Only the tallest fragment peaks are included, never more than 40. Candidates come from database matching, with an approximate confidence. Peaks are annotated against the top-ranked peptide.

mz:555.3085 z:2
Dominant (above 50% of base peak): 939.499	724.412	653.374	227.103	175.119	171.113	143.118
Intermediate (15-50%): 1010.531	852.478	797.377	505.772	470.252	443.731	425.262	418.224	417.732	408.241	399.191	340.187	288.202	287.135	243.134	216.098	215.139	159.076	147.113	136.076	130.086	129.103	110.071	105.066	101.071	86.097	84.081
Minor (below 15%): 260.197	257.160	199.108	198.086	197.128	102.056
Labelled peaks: y1+ +R (175.119) | y2+ +I (288.202) | y3+ +H (425.262) | y5+ +VE (653.374) | y6+ +A (724.412) | y7+ +Q (852.478) | y8+ +S (939.499) | y8++ (470.252) | y9+ +A (1010.531) | y9++ (505.772) | b2+ +VA (171.113) | y3-NH3+ (408.241) | y7-H2O++ (417.732) | y7-NH3++ (418.224) | a2+ (143.118) | internal AS (159.076) | internal SQ-H2O (198.086) | internal SQ (216.098) | internal ASQ (287.135) | imm. L/I (86.097) | imm. Q (101.071) | imm. E (102.056) | imm. H (110.071)
Leading candidate: VASQAVEHIR (firm, 99%)
Mods: none
Formula: C47H80N16O15
Calculated mass: 1108.5989 Da
Matched intensity: 66%
Bond coverage: 8 of 9
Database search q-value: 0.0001
Protein: ABC-type xenobiotic transporter (pgp-2, A0A0K3AQN5)
Location: 914-923
Measured neutral mass: 1108.602 Da
Residues whose order the peaks leave open: V6-E7

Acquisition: The study's record names Caenorhabditis elegans and Homo sapiens. Enzymatic digestion was performed using trypsin. How were the spectra acquired? On Q Exactive HF, using HCD.